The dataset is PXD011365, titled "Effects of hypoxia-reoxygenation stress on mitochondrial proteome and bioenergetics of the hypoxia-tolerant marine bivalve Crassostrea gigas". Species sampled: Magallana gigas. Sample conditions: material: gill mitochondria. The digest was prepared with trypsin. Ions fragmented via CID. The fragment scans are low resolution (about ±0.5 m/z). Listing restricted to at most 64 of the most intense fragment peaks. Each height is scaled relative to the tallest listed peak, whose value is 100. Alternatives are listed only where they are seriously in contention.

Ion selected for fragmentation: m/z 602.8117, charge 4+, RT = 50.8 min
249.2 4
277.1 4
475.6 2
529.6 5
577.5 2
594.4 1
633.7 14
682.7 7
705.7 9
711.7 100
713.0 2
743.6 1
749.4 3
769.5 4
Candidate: YLSFPARGEDSEVQIGENKLR (confidence 90%)
Modified residues: none; Chemical formula: C105H166N30O35; Monoisotopic mass: 2407.2132 Da; Error: +1.9 ppm; Measured neutral mass: 2407.218 Da
Fragment ions: 249.2 (a2), 277.1 (b2), 633.7 (y17+++), 682.7 (y18+++), 705.7 (y19-H2O+++ or y19-NH3+++), 711.7 (y19+++), 749.4 (y20+++)